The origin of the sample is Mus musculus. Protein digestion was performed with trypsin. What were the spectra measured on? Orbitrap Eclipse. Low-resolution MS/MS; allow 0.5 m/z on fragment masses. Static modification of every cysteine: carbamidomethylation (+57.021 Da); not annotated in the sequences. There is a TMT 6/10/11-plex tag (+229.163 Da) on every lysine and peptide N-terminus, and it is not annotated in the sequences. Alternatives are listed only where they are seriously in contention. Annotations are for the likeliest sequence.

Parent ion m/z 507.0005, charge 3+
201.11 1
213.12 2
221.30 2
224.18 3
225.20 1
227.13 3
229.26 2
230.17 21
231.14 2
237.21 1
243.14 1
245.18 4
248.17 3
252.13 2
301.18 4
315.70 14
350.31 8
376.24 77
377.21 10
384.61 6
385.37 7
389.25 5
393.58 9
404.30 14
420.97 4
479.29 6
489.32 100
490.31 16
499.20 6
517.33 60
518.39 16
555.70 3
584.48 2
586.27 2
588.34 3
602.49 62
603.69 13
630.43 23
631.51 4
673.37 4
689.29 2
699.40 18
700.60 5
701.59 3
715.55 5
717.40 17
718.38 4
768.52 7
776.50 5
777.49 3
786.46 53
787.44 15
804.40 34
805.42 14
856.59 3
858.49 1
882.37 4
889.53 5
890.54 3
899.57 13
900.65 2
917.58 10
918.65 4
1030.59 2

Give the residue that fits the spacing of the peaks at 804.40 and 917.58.
Gap: 113.18 | Match: leucine or isoleucine (L/I) | Residue mass: 113.08

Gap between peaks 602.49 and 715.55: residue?
They sit 113.06 apart, and that matches leucine or isoleucine (L/I) (residue mass 113.08).

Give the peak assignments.
376.24: y1 +K, 489.32: y2 +L, 245.18: y2++, 602.49: y3 +L, 715.55: y4 +I, 889.53: y6 +SS, 404.30: b2 +SS, 517.33: b3 +I, 630.43: b4 +I, 315.70: b4++, 717.40: b5 +S, 804.40: b6 +S, 917.58: b7 +I, 1030.59: b8 +L, 699.40: b5-H2O, 350.31: b5-H2O++, 786.46: b6-H2O, 899.57: b7-H2O, 377.21: y1 M+1, 490.31: y2 M+1, 518.39: b3 M+1, 631.51: b4 M+1, 718.38: b5 M+1, 787.44: b6-H2O M+1, 805.42: b6 M+1, 890.54: y6 M+1, 900.65: b7-H2O M+1, 918.65: b7 M+1

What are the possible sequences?
SSIISSILLK 99%